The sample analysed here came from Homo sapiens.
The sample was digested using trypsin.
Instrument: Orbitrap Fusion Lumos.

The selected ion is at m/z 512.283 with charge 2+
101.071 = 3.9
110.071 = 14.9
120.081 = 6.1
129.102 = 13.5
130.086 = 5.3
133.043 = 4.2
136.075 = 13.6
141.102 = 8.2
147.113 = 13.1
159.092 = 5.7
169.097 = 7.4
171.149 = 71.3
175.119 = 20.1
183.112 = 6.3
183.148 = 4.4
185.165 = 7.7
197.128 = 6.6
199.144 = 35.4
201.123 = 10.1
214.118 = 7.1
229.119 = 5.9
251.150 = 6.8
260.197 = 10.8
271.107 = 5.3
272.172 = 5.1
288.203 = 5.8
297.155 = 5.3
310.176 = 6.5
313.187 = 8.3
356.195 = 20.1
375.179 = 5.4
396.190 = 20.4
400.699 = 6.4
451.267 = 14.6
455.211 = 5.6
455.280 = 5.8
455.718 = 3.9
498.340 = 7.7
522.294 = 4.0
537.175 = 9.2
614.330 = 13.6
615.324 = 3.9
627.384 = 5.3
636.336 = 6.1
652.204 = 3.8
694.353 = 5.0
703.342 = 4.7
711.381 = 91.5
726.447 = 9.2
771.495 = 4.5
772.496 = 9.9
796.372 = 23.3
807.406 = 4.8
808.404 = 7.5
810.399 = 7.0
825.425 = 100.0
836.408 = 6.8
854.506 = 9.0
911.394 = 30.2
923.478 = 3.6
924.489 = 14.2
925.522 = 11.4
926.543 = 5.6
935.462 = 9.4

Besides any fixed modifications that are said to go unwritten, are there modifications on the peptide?
No reportable modification.

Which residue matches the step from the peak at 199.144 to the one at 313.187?
gap=114.043; residue=asparagine (N); residue mass=114.043

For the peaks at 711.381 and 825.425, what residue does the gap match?
A difference of 114.044 is observed; it matches asparagine (N), residue mass 114.043.

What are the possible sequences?
- VVNPYYLR	secure

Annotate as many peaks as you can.
136.075 immonium Y; 171.149 a2; 175.119 y1; 199.144 b2; 214.118 int(VN); 288.203 y2; 313.187 b3; 356.195 y5++; 451.267 y3; 614.330 y4; 694.353 y5-NH3; 711.381 y5; 808.404 y6-NH3; 825.425 y6; 924.489 y7